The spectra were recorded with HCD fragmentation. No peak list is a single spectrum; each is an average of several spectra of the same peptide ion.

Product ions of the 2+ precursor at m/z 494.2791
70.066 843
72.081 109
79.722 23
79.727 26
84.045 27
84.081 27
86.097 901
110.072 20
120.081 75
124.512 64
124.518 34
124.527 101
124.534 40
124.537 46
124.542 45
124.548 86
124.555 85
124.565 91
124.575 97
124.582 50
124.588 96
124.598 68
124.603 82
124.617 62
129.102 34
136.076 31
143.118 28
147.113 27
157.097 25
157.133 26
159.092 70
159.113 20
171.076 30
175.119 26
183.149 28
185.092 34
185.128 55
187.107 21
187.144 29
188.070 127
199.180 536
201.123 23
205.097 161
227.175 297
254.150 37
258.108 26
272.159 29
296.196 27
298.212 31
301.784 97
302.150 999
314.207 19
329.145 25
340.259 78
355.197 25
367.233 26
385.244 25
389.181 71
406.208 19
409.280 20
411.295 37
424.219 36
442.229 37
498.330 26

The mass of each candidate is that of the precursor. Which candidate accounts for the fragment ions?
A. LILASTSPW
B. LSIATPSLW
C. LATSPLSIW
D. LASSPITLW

A: LILASTSPW. The number of matched b and y ions is 7 for A, 4 for B, 2 for C and 3 for D.

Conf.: 99%
Assignments:
70.066	imm(P)
86.097	imm(L/I)
157.097	int SP-CO
157.133	int LA-CO
159.092	imm(W)
185.092	int SP
185.128	int LA
199.180	a2
205.097	y1
227.175	b2
254.150	int LAS-H2O
272.159	int LAS
298.212	int ILA
302.150	y2
340.259	b3
385.244	int ILAS
389.181	y3
411.295	b4
498.330	b5